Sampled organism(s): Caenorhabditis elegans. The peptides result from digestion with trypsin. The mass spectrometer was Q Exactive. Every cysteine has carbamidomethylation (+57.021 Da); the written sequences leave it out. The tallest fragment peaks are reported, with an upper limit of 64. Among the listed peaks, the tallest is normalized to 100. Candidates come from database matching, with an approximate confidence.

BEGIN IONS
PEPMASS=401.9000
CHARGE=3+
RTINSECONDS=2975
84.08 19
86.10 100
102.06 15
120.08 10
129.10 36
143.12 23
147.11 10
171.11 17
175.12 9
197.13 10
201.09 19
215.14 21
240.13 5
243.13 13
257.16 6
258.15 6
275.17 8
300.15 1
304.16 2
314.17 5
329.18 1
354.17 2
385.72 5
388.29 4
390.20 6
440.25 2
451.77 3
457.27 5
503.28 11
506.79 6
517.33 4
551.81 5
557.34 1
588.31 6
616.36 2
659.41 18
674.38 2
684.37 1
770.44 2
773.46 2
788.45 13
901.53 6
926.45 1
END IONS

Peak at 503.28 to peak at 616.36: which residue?
That is a gap of 113.08, so it matches leucine or isoleucine (L/I) (residue mass 113.08).

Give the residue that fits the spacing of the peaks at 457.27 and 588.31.
It works out to 131.04, which fits methionine (M) (residue mass 131.04).

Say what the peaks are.
84.08  imm. K-NH3
86.10  imm. L/I
129.10  y1-H2O
147.11  y1
257.16  y2-H2O
258.15  y2-NH3
275.17  y2
329.18  int LSQ
390.20  y3
440.25  b4-NH3
457.27  b4
503.28  y4
588.31  b5
616.36  y5
684.37  b6-NH3

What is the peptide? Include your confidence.
KLSQMILDQK [90%]
Likely co-fragmented peptide: VAELEAAEKLK [z=3] - b2 171.11, b3 300.15, y3 388.29, y4 517.33, y6 659.41, y7 788.45, y8 901.53